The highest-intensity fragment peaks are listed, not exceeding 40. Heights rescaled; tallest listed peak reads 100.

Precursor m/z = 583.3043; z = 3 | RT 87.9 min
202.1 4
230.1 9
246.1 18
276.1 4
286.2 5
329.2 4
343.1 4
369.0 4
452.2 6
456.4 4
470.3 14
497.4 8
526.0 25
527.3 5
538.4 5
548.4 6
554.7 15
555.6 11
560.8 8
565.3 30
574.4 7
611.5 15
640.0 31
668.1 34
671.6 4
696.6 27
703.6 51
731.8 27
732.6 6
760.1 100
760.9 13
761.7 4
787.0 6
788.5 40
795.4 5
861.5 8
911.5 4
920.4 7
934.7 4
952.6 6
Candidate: [+57.0215]-TALALLDRPSEYDAR [80%]
Fragment annotation:
a2 202.1
b2 230.1
y2 246.1
b8 2+ 456.4
y8 2+ 497.4
b10 2+ 548.4
y9 2+ 554.7
y10 2+ 611.5
y11 2+ 668.1
y12 2+ 703.6
y13 2+ 760.1
y14 2+ 795.4
b8 911.5

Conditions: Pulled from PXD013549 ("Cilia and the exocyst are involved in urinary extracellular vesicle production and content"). Organism: Canis lupus familiaris. Experimental condition: strain: MDCK; material: extracellular vesicles from conditioned medium; medium: MEM with 5% exosome-depleted FBS; extract: ultracentrifugation pellet, tryptic digest. The sample was digested using trypsin. The peptides were measured on LTQ Orbitrap Elite. Fragment masses are of low resolution, good to about 0.5 m/z.